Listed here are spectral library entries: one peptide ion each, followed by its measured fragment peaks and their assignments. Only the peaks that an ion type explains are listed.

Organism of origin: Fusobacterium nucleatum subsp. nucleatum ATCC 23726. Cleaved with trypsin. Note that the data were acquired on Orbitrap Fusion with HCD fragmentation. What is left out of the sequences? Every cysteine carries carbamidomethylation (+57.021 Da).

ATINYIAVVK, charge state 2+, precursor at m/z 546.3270
129.102	41	y1-H2O
130.086	39	y1-NH3
136.076	22	imm. Y
145.097	69	a2
147.113	79	y1
155.082	29	b2-H2O
173.092	58	b2
246.182	55	y2
268.166	30	b3-H2O
284.197	22	IAV internal
345.250	35	y3
348.192	32	YIA internal
391.199	92	INY internal
416.288	74	y4
447.262	17	YIAV internal
462.236	76	NYIA internal
529.372	48	y5
692.436	58	y6
789.452	19	y7-NH3
806.478	100	y7
919.563	29	y8
Match confidence: confident

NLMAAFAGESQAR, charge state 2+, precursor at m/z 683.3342
120.081	45	imm. F
175.119	32	y1
200.140	100	a2
228.135	57	b2
274.123	11	MAA internal
359.176	32	b3
461.248	25	y4
647.312	49	y6
718.349	55	y7
865.418	69	y8
936.455	71	y9
1007.492	77	y10
1138.532	43	y11
Match confidence: confident

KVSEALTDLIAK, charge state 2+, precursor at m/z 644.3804
129.102	100	y1-H2O
130.086	10	y1-NH3
147.113	18	y1
200.139	10	y2-H2O
200.176	4	a2
210.160	7	b2-H2O
218.150	32	y2
228.171	8	b2
288.120	12	SEA internal
330.166	8	LTD internal
331.235	10	y3
401.204	13	SEAL internal
443.251	7	LTDL internal
444.319	13	y4
559.346	5	y5
628.369	6	b6
660.393	9	y6
773.478	8	y7
844.442	21	b8
844.519	8	y8
929.536	5	a9
957.526	17	b9
973.556	4	y9
1060.589	34	y10
1159.657	8	y11
Match confidence: confident

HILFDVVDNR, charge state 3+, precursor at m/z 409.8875
112.087	3	imm. R-NH3
120.081	39	imm. F
158.093	7	y1-NH3
175.119	21	y1
187.108	5	DV-CO internal
199.181	4	IL-CO internal
215.103	3	DV internal
223.156	68	a2
227.176	4	IL internal
230.078	2	DN internal
233.165	6	LF-CO internal
251.151	47	b2
261.160	3	LF internal
272.136	26	y2-NH3
289.162	100	y2
346.224	42	b3-H2O
364.235	20	b3
376.187	13	LFD internal
387.163	6	y3-NH3
404.189	40	y3
483.308	3	a4
503.258	30	y4
511.303	7	b4
602.326	5	y5
626.330	19	b5
Match confidence: confident